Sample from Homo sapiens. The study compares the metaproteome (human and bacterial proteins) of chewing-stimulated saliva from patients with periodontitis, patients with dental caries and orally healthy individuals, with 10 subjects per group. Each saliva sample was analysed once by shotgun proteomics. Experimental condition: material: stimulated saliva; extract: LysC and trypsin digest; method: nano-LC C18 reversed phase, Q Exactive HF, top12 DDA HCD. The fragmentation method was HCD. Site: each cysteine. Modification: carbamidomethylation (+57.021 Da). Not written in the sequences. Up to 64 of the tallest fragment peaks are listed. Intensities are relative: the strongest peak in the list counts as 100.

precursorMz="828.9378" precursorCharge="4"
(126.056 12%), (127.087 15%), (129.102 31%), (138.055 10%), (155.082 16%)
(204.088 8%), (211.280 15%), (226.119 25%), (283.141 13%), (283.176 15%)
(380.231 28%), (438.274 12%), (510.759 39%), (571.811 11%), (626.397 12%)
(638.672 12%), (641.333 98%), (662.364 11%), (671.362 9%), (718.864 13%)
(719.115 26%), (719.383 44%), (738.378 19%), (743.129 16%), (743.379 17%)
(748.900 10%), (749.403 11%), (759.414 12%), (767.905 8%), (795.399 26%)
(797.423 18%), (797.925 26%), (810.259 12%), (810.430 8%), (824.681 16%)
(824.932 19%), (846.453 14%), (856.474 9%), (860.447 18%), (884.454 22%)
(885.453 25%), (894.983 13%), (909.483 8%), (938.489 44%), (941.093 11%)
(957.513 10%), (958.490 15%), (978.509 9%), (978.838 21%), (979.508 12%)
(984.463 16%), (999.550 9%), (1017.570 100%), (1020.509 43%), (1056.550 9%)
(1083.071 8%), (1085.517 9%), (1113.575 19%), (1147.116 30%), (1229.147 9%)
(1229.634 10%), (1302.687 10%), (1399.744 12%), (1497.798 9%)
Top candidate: PPGKPQGPPPQGGNKPQGPPPPGKPQGPPPQGDK
Reliability: high
Mods: none
Theoretical neutral mass: 3311.7163 Da
Measured neutral mass: 3311.722 Da
Peak identities: y(6) 641.333, y(7) 738.378, y(8) 795.399, y(10) 1020.509, y(10)²⁺ 510.759, y(13) 1302.687, y(14) 1399.744, y(15)²⁺ 748.900, y(16)²⁺ 797.423, y(19)²⁺ 938.489, y(25)²⁺ 1229.147, y(27)³⁺ 884.454, y(30)³⁺ 978.509, b(4) 380.231, b(7) 662.364, b(8) 759.414, b(9) 856.474, b(15)²⁺ 719.383, b(16)²⁺ 767.905, b(18)²⁺ 860.447, b(20)²⁺ 957.513, b(20)³⁺ 638.672, b(23)²⁺ 1083.071, b(24)²⁺ 1147.116, b(31)²⁺ 1497.798, y(1)-H2O 129.102, p-NH3⁴⁺ 824.681, internal PG-CO 127.087, internal PG 155.082, internal PQ 226.119, internal PQG 283.141, internal PGK 283.176, y(15)²⁺ 13C 749.403, y(16)²⁺ 13C 797.925, p-NH3⁴⁺ 13C 824.932, y(30)³⁺ 13C 978.838